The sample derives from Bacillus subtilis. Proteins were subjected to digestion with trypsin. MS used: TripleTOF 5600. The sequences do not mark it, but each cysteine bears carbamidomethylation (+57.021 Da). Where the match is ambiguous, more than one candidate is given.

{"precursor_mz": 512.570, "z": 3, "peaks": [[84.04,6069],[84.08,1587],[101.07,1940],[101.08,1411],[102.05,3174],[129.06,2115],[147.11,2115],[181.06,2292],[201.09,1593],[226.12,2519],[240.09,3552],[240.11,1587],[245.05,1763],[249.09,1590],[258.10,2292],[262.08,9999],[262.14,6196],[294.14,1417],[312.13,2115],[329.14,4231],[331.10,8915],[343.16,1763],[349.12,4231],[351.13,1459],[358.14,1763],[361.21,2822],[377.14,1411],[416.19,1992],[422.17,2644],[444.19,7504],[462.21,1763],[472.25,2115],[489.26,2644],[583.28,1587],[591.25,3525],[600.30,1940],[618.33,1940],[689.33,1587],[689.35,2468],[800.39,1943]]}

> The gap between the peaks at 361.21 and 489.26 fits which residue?
A gap of 128.05 fits glutamine (Q), residue mass 128.06.

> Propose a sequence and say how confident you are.
NM(+15.99)SIEQQAEQVDK
How sure: 0.99
Not ruled out: -

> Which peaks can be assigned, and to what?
{"b2": 262.08, "b3-H2O": 331.10, "b4-H2O": 444.19, "y2": 262.14, "int. QAE": 329.14, "b3": 349.12, "b5": 591.25, "y3": 361.21, "y4": 489.26, "y6": 689.35, "y4-NH3": 472.25, "y7-NH3": 800.39, "y5-H2O": 600.30, "int. QVD": 343.16, "b4": 462.21, "immonium K-NH3": 84.08}

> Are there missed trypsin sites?
Zero missed sites.

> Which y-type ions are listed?
y2, y3, y4 and y6.

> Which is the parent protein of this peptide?
Inosine-5'-monophosphate dehydrogenase (guaB, P21879), residues 75 to 87.

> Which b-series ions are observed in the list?
b2, b3, b4 and b5.